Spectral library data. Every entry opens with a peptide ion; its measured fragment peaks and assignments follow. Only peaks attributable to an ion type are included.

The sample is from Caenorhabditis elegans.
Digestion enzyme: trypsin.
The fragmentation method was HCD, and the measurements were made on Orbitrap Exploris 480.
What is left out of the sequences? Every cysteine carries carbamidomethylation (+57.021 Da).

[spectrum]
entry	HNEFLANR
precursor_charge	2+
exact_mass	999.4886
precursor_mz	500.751
#M/Z	norm. int.	ion
120.0802	19	immonium F
175.1182	21	y1
224.1116	4	a2
235.0815	11	b2-NH3
244.0902	4	internal NE
252.1089	35	b2
272.1335	6	y2-NH3
343.1761	4	y3-NH3
360.1975	5	y3
363.1400	8	b3-H2O
381.1531	7	b3
473.2854	9	y4
492.2362	22	p-NH3^2
620.3503	27	y5
731.3814	6	y6-H2O
732.3743	6	y6-NH3
749.3885	48	y6
846.4077	11	y7-NH3
863.4329	100	y7
Chance of being right: 99%

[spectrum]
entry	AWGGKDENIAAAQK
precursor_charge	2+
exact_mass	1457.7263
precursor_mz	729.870
#M/Z	norm. int.	ion
129.1016	67	y1-H2O
130.0851	17	y1-NH3
147.1123	48	y1
159.0908	10	immonium W
186.1225	13	internal GK
200.1022	9	internal AQ
230.1279	56	a2
243.1441	12	internal GGK
257.1592	20	y2-H2O
258.1462	23	y2-NH3
275.1696	30	y2
315.1435	7	b3
346.2065	48	y3
358.1695	8	internal GGKD
372.1650	10	b4
417.2438	41	y4
486.2268	15	b9^2
488.2808	41	y5
500.2586	6	b5
521.7498	26	b10^2
544.2872	9	y10^2
557.2674	12	b11^2
572.7968	17	y11^2
592.8004	20	y12-NH3^2
597.2725	6	b6-H2O
601.3073	100	y12^2
615.2855	13	b6
694.3493	57	y13^2
715.4048	15	y7
720.8607	9	p-H2O^2
721.3558	20	p-NH3^2
744.3278	9	b7
844.4516	23	y8
858.3688	16	b8
959.4787	55	y9
971.4546	19	b9
1042.4924	21	b10
1087.5703	13	y10
1113.5280	24	b11
1144.5925	15	y11
1184.5724	40	b12
1201.6136	99	y12
1312.6180	11	b13
Chance of being right: 99%